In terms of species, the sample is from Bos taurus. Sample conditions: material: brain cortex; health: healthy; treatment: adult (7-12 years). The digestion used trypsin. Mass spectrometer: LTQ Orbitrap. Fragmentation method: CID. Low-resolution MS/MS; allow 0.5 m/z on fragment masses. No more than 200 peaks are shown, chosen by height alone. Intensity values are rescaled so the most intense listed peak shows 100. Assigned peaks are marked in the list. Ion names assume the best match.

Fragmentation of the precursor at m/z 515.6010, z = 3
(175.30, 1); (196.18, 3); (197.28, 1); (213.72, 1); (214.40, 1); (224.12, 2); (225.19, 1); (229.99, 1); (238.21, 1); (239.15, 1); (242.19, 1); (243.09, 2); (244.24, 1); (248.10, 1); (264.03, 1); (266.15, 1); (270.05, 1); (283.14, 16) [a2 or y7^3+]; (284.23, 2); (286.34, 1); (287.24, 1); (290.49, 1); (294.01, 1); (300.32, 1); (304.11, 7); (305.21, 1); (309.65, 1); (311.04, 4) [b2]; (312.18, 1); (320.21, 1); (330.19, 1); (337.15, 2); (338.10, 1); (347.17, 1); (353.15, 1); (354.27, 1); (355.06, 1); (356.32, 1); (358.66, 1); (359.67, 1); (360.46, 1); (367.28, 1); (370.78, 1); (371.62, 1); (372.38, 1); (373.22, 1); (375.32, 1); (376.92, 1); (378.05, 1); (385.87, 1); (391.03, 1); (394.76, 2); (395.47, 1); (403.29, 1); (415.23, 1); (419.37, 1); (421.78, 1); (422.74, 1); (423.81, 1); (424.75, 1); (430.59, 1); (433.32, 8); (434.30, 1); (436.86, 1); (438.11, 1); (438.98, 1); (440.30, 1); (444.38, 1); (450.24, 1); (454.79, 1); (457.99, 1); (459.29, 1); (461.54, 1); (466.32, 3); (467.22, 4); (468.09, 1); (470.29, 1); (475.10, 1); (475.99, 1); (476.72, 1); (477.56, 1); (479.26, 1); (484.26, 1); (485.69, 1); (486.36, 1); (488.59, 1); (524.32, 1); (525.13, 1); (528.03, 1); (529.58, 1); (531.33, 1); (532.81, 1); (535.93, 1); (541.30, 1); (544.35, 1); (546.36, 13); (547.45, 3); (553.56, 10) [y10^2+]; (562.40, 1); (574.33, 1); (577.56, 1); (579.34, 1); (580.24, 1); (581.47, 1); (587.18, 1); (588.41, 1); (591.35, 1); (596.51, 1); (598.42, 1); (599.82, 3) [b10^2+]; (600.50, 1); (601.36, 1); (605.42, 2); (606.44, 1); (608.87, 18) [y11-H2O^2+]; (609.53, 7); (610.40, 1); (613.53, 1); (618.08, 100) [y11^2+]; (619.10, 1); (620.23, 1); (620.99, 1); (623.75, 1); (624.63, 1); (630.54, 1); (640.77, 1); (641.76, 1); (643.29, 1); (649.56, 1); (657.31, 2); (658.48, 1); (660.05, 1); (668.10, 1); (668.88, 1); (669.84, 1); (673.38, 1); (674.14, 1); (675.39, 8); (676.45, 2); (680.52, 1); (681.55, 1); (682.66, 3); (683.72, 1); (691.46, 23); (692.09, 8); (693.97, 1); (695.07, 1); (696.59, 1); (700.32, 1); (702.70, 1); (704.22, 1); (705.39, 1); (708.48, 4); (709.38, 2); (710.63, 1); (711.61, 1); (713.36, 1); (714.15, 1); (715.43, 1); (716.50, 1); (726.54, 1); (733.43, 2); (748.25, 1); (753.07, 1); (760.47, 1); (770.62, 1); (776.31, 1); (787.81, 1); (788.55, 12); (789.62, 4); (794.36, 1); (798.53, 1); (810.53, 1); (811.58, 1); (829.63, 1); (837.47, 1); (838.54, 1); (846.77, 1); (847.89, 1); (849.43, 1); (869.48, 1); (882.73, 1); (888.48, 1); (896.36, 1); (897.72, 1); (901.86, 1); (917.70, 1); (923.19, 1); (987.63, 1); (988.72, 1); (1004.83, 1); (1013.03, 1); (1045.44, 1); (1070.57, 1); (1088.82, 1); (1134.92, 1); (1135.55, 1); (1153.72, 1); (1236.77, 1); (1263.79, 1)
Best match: YFETSALKEEVTK [99%]
Elemental formula: C70H109N15O24
Precursor error: +2.7 ppm
Bond coverage: 3 of 12
Protein: Microtubule-associated protein (MAP2, F1MEW3)
Position in protein: 740-752
Measured neutral mass: 1543.781 Da